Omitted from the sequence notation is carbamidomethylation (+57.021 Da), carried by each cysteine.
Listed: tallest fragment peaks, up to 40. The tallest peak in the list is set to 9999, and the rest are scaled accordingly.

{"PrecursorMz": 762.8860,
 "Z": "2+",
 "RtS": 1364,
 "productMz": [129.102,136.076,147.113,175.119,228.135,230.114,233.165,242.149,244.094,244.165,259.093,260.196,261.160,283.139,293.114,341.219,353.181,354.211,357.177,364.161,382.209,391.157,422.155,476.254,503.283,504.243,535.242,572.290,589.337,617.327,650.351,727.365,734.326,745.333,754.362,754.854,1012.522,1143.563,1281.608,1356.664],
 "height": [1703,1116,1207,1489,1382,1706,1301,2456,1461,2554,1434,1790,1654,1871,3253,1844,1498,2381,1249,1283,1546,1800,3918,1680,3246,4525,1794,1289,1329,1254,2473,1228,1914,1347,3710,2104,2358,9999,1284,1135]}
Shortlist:
1. APNVPAAEPVPESPK + a sodium ion in place of a proton (+21.982 Da) (site open), 0.40
Precursor neutral mass: 1523.757 Da
Matched peaks:
m/z 1143.563: y11+
m/z 754.362: parent-NH3++
m/z 244.165: y2+
m/z 354.211: a4+
m/z 283.139: b3+
m/z 129.102: y1-H2O+
m/z 382.209: b4+
m/z 572.290: y11++
m/z 1281.608: b13+
m/z 727.365: y14++
m/z 147.113: y1+
m/z 1356.664: y13+

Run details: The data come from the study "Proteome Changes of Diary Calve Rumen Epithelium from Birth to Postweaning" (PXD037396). Organism of origin: Bos taurus. Conditions of this sample: strain: Holstein; material: rumen epithelium. Peptides were produced with trypsin as the protease. Recorded with HCD fragmentation (instrument: Q Exactive HF).